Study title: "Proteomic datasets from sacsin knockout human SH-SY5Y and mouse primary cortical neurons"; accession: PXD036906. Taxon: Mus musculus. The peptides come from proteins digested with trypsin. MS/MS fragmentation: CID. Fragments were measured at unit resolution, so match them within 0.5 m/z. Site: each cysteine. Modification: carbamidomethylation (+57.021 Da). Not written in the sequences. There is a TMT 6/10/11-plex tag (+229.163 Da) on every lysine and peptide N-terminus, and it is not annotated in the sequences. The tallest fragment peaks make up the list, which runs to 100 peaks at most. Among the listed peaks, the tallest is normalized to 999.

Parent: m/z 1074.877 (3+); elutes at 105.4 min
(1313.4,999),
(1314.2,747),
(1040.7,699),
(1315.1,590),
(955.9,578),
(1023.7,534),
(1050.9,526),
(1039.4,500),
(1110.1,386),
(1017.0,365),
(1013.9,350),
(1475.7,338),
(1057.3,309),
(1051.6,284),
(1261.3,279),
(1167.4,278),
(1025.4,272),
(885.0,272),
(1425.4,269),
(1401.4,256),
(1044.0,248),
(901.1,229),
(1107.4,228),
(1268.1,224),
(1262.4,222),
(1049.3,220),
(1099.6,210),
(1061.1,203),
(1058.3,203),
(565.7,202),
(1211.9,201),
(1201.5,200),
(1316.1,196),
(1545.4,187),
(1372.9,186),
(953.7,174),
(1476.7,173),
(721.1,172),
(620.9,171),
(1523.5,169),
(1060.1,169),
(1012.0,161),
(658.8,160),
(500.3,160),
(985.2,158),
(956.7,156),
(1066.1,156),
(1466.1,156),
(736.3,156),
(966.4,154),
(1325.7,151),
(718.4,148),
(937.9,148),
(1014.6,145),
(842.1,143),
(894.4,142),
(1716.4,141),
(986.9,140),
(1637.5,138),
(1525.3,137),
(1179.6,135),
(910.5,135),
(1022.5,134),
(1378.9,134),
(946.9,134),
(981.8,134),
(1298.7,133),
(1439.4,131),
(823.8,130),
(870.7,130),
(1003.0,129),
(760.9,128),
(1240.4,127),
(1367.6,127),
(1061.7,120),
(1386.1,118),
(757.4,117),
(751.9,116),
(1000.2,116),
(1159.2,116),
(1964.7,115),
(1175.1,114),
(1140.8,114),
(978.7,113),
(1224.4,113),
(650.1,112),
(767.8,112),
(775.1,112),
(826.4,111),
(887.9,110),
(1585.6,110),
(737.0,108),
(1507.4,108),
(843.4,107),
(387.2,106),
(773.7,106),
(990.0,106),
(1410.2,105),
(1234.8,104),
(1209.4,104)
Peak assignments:
387.2: y3
500.3: y4
757.4: y6-H2O
955.9: y16 2+
981.8: b14 2+
1025.4: b15 2+
1313.4: b9
1314.2: b9 isotope
1475.7: b23 2+
First choice: EIELENDLQPLQFYSVENGDCLLVR (90%)
Modifications: only the fixed ones | Elemental formula: C139[13C]4H225N34[15N]O47S | Monoisotopic mass: 3221.6117 Da | Bond coverage: 6 of 24 | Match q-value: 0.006 | Protein match: Tubulin-specific chaperone E (Tbce, Q8CIV8) | Species: Mus musculus | Neutral mass: 3221.609 Da